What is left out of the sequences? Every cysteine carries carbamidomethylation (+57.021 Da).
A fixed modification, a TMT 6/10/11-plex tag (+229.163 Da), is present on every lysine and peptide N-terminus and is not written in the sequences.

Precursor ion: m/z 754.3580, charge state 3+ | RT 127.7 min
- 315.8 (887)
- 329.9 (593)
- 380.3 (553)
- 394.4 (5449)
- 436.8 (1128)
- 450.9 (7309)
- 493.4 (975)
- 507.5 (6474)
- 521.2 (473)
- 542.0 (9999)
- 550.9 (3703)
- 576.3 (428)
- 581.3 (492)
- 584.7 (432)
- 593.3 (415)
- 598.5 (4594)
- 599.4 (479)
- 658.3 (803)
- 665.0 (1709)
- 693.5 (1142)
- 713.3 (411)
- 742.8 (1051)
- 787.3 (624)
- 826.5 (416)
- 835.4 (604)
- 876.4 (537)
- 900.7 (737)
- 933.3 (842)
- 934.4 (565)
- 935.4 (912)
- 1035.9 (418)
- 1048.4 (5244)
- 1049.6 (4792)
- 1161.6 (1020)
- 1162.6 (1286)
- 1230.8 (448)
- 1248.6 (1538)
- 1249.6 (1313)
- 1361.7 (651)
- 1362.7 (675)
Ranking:
1) MCHEILSIN(+0.98)GYDEFFR (almost certain)
Formula: C98[13C]4H150N23[15N]O30S2
Precursor error: +1.2 ppm
Intensity explained: 66%
Backbone bonds with an ion: 11 of 15
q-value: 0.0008
From protein: Ubiquitinconjugating enzyme subfamily protein (PAPYR_6789, A0ABQ8UK41)
Location: 484-499
Taxon: Paratrimastix pyriformis
Precursor neutral mass: 2260.052 Da
Order not fixed by the main ion series: M1-C2, E13-R16
Fragment annotation: 329.9: b3(2+); 394.4: b4(2+); 450.9: b5(2+); 493.4: a2; 507.5: b6(2+); 521.2: b2; 550.9: b7(2+); 598.5: y4; 599.4: y4 isotope; 658.3: b3; 665.0: b9(2+); 693.5: b10(2+); 713.3: y5; 787.3: b4; 876.4: y6; 900.7: b5; 933.3: y7; 934.4: y7 isotope; 1048.4: y8; 1161.6: y9; 1248.6: y10; 1249.6: y10 isotope; 1361.7: y11; 1362.7: y11 isotope

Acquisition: Species: Paratrimastix pyriformis. Conditions of this sample: material: cells; tmt channels: differential centrifugation subcellular fractions (LOPIT). Cleavage enzyme: trypsin. Fragmentation was carried out by CID, with Orbitrap Fusion as the instrument. Fragments were measured at unit resolution, so match them within 0.5 m/z.